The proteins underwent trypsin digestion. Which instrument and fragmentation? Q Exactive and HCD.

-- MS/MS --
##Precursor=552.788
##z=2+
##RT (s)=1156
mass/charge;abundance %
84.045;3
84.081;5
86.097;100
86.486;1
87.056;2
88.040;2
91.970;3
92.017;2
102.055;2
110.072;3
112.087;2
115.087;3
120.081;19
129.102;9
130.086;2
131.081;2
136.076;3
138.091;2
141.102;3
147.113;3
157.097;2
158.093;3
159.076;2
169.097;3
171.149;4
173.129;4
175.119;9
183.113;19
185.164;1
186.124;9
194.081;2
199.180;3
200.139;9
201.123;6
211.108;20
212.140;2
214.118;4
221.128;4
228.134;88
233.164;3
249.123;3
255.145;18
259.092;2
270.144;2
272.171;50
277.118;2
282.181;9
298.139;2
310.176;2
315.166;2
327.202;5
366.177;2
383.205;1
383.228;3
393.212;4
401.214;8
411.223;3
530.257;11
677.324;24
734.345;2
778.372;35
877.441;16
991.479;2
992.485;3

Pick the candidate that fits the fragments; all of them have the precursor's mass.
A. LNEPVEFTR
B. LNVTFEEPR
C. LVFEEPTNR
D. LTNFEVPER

Candidate B: LNVTFEEPR. Matching b and y ions: 4 for A, 10 for B, 2 for C and 4 for D.

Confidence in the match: 99%
Peak annotations: 84.045 -> immonium E-H2O, 86.097 -> immonium L/I, 87.056 -> immonium N, 102.055 -> immonium E, 112.087 -> immonium R-NH3, 120.081 -> immonium F, 158.093 -> y1-NH3, 173.129 -> VT-CO internal, 175.119 -> y1, 183.113 -> VT-H2O internal, 186.124 -> NV-CO internal, 200.139 -> a2, 201.123 -> VT internal, 211.108 -> b2-NH3, 214.118 -> NV internal, 221.128 -> TF-CO internal, 228.134 -> b2, 249.123 -> TF internal, 255.145 -> y2-NH3, 259.092 -> EE internal, 272.171 -> y2, 277.118 -> FE internal, 310.176 -> b3-NH3, 315.166 -> NVT internal, 327.202 -> b3, 383.205 -> y3-H2O, 401.214 -> y3, 411.223 -> b4-NH3, 530.257 -> y4, 677.324 -> y5, 778.372 -> y6, 877.441 -> y7, 991.479 -> y8